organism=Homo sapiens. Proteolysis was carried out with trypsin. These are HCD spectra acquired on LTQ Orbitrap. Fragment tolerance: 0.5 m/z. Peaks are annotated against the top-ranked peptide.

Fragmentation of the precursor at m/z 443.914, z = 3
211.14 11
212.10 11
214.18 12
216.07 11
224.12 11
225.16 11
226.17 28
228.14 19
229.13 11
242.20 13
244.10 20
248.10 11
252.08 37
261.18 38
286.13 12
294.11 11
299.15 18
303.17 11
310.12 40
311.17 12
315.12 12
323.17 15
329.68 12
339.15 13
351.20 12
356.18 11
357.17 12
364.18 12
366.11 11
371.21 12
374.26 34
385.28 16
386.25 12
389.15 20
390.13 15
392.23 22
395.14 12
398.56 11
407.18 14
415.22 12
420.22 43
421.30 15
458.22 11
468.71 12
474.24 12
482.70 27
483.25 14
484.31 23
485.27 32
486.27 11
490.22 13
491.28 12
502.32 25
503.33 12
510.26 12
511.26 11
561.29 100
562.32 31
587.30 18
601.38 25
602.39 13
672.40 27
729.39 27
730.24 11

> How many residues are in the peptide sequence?
Number of residues: 13.

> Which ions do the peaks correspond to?
y2 261.18
y3 374.26
y4 502.32
y5 601.38
y6 672.40
y7++ 385.28
y12+++ 420.22
b3 310.12
b4 407.18
b6 561.29
b7++ 329.68
b8 729.39
y4-H2O 484.31
y4-NH3 485.27
b6 iso1 562.32
y5 iso1 602.39
b8 iso1 730.24

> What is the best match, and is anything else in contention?
ATHPPGPAVQLNK
ID confidence: 0.99

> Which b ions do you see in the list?
b3, b4, b6, b7 and b8.

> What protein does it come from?
Ribosomal RNA processing protein 1 homolog B (RRP1B, Q14684), residues 664 to 676.

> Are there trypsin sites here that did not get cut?
No.